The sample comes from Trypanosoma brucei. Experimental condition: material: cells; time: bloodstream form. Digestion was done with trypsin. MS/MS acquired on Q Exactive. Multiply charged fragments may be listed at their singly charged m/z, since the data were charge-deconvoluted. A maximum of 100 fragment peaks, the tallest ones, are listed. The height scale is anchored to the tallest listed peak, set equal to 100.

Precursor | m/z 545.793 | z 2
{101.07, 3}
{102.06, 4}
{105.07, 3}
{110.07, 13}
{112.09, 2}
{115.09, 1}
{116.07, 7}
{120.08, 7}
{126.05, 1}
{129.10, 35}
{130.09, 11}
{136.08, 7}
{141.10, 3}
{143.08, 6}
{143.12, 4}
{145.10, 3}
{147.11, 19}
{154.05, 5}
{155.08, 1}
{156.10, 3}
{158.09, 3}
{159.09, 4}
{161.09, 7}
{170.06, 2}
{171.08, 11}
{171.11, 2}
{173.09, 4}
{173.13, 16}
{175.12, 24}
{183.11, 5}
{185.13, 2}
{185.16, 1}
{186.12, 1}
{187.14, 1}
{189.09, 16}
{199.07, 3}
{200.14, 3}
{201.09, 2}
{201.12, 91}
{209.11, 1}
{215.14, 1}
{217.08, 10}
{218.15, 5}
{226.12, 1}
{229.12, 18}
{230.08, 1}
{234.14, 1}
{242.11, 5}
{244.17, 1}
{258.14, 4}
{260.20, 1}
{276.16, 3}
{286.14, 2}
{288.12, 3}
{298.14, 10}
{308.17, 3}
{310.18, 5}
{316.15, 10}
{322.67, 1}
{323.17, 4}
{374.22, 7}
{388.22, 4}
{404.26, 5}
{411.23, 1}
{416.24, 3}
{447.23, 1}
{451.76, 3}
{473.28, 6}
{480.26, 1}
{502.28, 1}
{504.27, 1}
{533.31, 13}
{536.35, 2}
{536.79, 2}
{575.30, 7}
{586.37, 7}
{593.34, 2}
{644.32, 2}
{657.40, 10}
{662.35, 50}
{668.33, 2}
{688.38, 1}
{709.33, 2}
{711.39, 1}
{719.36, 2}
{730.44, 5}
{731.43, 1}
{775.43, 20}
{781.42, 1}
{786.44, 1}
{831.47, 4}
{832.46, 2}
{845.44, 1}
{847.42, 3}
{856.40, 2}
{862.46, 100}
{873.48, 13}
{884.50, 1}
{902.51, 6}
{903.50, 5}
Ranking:
* DISIEETKR (prob. 0.98)
Modified residues: none; Elemental formula: C45H79N13O18; Calculated mass: 1089.5666 Da; Bond coverage: 6 of 8; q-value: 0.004; Source protein: glutamate--tRNA ligase (Tb06.26G9.450, Q587C5); Protein's organism: Trypanosoma brucei; Order taken from the database: D1-I2, T7-K8
Peak annotations: 862.46 = y7, 201.12 = a2, 662.35 = y5, 175.12 = y1, 775.43 = y6, 229.12 = b2, 533.31 = y4, 298.14 = b3-H2O, 316.15 = b3, 404.26 = y3, 388.22 = y6 2+, 102.06 = imm(E), 158.09 = y1-NH3, 536.79 = precursor-H2O 2+, 112.09 = imm(R-NH3), 411.23 = b4-H2O, 845.44 = y7-NH3, 322.67 = y5-H2O 2+